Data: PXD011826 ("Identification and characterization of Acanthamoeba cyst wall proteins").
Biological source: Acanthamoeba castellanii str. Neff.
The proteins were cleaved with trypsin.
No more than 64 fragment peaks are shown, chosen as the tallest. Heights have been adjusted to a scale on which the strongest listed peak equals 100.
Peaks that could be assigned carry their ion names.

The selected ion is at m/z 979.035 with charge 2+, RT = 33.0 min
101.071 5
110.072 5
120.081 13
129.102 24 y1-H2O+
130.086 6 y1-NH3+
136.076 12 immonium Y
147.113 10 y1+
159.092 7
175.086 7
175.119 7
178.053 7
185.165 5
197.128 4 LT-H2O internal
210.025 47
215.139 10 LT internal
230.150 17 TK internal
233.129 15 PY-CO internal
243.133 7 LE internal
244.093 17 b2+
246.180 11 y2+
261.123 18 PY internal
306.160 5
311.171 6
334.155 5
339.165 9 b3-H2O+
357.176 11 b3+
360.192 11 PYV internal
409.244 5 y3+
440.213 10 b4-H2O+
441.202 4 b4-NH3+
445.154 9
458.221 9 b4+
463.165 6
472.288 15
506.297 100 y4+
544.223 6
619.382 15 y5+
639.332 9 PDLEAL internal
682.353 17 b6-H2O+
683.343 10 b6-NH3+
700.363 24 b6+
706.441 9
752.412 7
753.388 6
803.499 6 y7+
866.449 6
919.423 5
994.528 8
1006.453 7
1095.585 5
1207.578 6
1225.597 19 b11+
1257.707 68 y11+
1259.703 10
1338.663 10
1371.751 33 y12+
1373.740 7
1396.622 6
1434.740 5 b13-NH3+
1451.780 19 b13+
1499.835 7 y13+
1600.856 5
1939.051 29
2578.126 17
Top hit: ENLTKNPDLEALLPYVK
Reliability: 99%
Elemental formula: C89H145N21O28 | Monoisotopic mass: 1956.0568 Da | Cleavages seen: 12 of 16 | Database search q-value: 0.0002 | Taxon: Acanthamoeba castellanii | Stretches of unproven order: E1-N2, P7-E10